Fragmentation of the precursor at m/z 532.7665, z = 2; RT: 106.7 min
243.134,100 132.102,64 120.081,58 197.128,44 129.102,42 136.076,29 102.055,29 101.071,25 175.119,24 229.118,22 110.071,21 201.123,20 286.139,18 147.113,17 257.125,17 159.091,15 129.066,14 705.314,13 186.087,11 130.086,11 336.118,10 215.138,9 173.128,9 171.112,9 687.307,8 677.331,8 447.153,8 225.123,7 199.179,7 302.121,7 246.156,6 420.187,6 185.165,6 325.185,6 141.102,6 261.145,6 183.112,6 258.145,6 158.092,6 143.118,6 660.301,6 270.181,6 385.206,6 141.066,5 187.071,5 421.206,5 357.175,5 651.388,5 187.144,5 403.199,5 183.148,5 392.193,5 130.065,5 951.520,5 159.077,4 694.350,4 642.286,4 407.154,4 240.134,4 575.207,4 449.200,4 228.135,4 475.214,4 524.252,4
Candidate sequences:
1. AGQYDGLVEL (prob. 0.99)
Modifications: none
Elemental formula: C47H73N11O17
Theoretical neutral mass: 1063.5186 Da
Mass error: -0.1 ppm
Bonds covered: 6 of 9
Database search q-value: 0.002
Source protein: Sarcoplasmic/endoplasmic reticulum calcium ATPase 1 (Atp2a1, Q8R429)
Location: 404-413
Species: Mus musculus
Residues whose order the peaks leave open: A1-G2, D5-L7
Fragment assignments: 101.071 is a2; 102.055 is imm E; 129.066 is b2; 132.102 is y1; 136.076 is imm Y; 243.134 is y2-H2O; 257.125 is b3; 261.145 is y2; 270.181 is int(GLV); 286.139 is int(DGL); 336.118 is int(YDG); 385.206 is int(DGLV); 392.193 is a4; 407.154 is int(QYD); 420.187 is b4; 449.200 is int(YDGL); 524.252 is parent-NH3²⁺; 575.207 is b6-NH3; 687.307 is b7-H2O; 705.314 is b7

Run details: The biological source of the sample is Mus musculus. Conditions of this sample: genotype: wild type; material: skeletal muscle; extract: integral membrane fraction (carbonate-extracted); time: adult. Peptides were generated by digestion with trypsin.